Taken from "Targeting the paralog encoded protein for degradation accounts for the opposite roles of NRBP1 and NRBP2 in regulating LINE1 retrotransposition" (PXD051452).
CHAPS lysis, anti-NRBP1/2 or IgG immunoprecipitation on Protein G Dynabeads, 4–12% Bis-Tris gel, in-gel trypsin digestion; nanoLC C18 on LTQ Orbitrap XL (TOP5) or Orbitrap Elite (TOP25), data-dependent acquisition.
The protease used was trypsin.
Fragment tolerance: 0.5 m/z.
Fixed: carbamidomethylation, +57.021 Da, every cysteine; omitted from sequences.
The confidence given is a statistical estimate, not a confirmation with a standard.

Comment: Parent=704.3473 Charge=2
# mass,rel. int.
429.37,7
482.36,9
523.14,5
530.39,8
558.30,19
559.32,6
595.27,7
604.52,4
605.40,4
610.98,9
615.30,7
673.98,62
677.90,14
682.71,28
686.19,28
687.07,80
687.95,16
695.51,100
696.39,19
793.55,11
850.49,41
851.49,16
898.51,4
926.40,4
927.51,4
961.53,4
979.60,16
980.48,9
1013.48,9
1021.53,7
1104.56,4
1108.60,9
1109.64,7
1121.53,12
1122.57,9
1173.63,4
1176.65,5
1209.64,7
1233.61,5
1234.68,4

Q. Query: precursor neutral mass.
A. The value is 1406.680 Da, the product of (m/z − 1.00728) and 2.

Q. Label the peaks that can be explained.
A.
- 482.36: y4
- 595.27: y5 +L
- 696.39: y6 +T
- 793.55: y7 +P
- 850.49: y8 +G
- 979.60: y9 +E
- 1108.60: y10 +E
- 1209.64: y11 +T
- 605.40: y11++
- 429.37: b3 +[Acetyl]-RTE
- 558.30: b4 +E
- 615.30: b5 +G
- 926.40: b8 +PTL
- 1013.48: b9 +S
- 1176.65: b10 +Y
- 1233.61: b11 +G
- 961.53: y9-H2O
- 530.39: a4
- 898.51: a8
- 695.51: prec-H2O++
- 559.32: b4 isotope
- 851.49: y8 isotope
- 980.48: y9 isotope
- 1109.64: y10 isotope
- 1234.68: b11 isotope

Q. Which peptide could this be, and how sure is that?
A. [Acetyl]-RTEEGPTLSYGR
How sure: 85%

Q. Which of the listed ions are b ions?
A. b3, b4, b5, b8, b9, b10 and b11.